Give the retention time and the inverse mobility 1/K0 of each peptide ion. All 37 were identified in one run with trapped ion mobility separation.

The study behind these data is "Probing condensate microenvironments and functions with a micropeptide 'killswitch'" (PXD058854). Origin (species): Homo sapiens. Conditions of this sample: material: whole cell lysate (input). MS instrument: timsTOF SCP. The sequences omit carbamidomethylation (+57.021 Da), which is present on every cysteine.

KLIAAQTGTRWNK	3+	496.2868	17.7	0.836
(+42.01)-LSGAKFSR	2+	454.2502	13.6	0.819
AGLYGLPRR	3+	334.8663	22.7	0.685
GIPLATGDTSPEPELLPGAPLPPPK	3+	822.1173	49.5	1.082
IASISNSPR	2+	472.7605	16.2	0.835
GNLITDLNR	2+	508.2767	30.8	0.832
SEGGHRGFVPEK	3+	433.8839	12.4	0.784
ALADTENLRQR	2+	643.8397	16.1	0.978
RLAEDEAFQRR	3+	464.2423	15.1	0.777
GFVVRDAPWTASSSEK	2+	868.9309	32.3	1.123
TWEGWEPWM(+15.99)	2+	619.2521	49.0	0.885
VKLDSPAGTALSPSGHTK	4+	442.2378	21.9	0.786
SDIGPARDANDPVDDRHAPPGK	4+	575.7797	16.0	0.853
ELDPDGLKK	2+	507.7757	16.4	0.840
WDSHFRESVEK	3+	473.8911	19.0	0.759
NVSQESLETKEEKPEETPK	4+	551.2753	15.6	0.844
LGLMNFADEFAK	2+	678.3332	51.7	0.985
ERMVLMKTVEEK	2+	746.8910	24.9	1.033
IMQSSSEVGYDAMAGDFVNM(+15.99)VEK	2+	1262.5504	44.4	1.317
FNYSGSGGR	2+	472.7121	13.6	0.797
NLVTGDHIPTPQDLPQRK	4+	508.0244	31.0	0.814
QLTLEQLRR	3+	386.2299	26.2	0.702
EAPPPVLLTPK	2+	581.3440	33.9	0.885
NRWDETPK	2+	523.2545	13.6	0.860
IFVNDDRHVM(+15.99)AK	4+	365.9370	15.4	0.718
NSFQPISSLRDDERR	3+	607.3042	25.8	0.847
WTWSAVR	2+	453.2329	33.1	0.777
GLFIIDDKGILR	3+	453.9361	45.8	0.790
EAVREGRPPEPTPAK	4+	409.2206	12.8	0.774
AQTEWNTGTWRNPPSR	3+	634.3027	26.0	0.835
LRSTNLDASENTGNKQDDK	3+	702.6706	12.1	0.921
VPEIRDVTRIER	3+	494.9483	26.1	0.747
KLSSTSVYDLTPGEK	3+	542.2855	27.4	0.774
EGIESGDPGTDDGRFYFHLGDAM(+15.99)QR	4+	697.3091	37.4	0.918
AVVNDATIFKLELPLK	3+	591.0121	51.8	0.875
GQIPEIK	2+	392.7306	21.6	0.734
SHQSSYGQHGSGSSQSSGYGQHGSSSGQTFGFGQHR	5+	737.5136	16.6	1.005